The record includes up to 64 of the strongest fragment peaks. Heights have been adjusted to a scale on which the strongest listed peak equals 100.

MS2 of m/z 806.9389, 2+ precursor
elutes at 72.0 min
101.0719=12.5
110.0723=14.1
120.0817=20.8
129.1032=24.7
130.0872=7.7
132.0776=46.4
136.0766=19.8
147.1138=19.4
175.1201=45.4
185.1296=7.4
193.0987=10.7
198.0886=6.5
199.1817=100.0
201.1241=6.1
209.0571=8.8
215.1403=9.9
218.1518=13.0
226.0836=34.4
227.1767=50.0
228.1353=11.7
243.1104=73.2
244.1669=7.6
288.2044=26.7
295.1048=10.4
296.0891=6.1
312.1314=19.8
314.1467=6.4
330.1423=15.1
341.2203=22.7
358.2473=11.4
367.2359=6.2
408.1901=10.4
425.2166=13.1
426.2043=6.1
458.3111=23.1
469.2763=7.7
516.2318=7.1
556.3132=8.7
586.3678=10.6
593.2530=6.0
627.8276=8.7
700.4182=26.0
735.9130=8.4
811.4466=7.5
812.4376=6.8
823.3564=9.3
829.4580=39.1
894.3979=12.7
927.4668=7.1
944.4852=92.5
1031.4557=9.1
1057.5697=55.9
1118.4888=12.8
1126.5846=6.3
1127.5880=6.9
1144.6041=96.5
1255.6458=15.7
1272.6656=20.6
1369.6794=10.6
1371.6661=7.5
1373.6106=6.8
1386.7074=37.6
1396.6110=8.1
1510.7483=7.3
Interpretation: LINQSIDENQGIIR (prob. 0.99)
Modified residues: none; Error: +3.2 ppm; Cleavages seen: 11 of 13; Source protein: Mitochondrial fusion and transport protein UGO1 (CAALFM_C504170WA, A0A1D8PNW6); Protein positions: 51-64; Protein's organism: Candida albicans; Observed mass: 1611.863 Da
Fragment ions:
101.0719=12.5 Imm-Q
110.0723=14.1 ?
120.0817=20.8 ?
129.1032=24.7 ?
130.0872=7.7 ?
132.0776=46.4 ?
136.0766=19.8 ?
147.1138=19.4 ?
175.1201=45.4 y1
185.1296=7.4 ?
193.0987=10.7 ?
198.0886=6.5 ?
199.1817=100.0 a2
201.1241=6.1 int(SI)
209.0571=8.8 ?
215.1403=9.9 ?
218.1518=13.0 ?
226.0836=34.4 ?
227.1767=50.0 b2
228.1353=11.7 int(IN)
243.1104=73.2 int(NQ)
244.1669=7.6 ?
288.2044=26.7 y2
295.1048=10.4 ?
296.0891=6.1 ?
312.1314=19.8 int(NQS-H2O)
314.1467=6.4 ?
330.1423=15.1 int(NQS)
341.2203=22.7 b3
358.2473=11.4 ?
367.2359=6.2 ?
408.1901=10.4 ?
425.2166=13.1 ?
426.2043=6.1 ?
458.3111=23.1 y4
469.2763=7.7 b4
516.2318=7.1 ?
556.3132=8.7 b5
586.3678=10.6 y5
593.2530=6.0 ?
627.8276=8.7 y11-H2O²⁺
700.4182=26.0 y6
735.9130=8.4 ?
811.4466=7.5 y7-H2O
812.4376=6.8 y7-NH3
823.3564=9.3 ?
829.4580=39.1 y7
894.3979=12.7 ?
927.4668=7.1 y8-NH3
944.4852=92.5 y8
1031.4557=9.1 ?
1057.5697=55.9 y9
1118.4888=12.8 ?
1126.5846=6.3 y10-H2O
1127.5880=6.9 y10-H2O+i
1144.6041=96.5 y10
1255.6458=15.7 y11-NH3
1272.6656=20.6 y11
1369.6794=10.6 y12-NH3
1371.6661=7.5 ?
1373.6106=6.8 ?
1386.7074=37.6 y12
1396.6110=8.1 ?
1510.7483=7.3 ?

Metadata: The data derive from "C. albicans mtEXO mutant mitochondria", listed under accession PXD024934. The analysed material came from Candida albicans. Experimental condition: material: isolated mitochondria; extract: FASP trypsin digest. Peptides were produced with trypsin as the protease. The mass spectrometer used was LTQ Orbitrap Elite, with HCD as the fragmentation method.